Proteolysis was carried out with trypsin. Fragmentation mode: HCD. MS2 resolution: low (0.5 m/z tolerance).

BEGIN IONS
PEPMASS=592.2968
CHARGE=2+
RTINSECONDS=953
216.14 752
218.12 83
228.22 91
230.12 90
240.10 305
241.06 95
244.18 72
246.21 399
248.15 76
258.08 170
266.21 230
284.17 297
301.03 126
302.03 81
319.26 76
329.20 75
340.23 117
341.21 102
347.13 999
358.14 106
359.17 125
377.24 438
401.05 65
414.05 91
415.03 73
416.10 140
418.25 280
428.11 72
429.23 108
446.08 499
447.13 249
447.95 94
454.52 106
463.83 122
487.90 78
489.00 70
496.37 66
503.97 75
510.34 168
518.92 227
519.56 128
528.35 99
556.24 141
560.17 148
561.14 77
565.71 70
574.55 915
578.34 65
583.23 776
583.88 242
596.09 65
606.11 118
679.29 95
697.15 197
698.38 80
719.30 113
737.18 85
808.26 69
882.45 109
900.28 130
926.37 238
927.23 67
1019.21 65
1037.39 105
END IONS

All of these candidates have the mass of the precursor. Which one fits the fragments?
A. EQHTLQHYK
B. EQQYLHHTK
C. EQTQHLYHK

C - EQTQHLYHK. The counts of b and y ions that match are 9 for A, 6 for B and 12 for C.

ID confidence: confident
Matched peaks: 230.12: a2 | 240.10: b2-H2O | 258.08: b2 | 284.17: y2 | 359.17: b3 | 463.83: y7++ | 560.17: y4 | 583.23: p-H2O++ | 596.09: a5 | 606.11: b5-H2O | 697.15: y5 | 719.30: b6-H2O | 737.18: b6 | 808.26: y6-NH3 | 882.45: b7-H2O | 900.28: b7 | 926.37: y7 | 927.23: y7 13C | 1019.21: b8-H2O | 1037.39: b8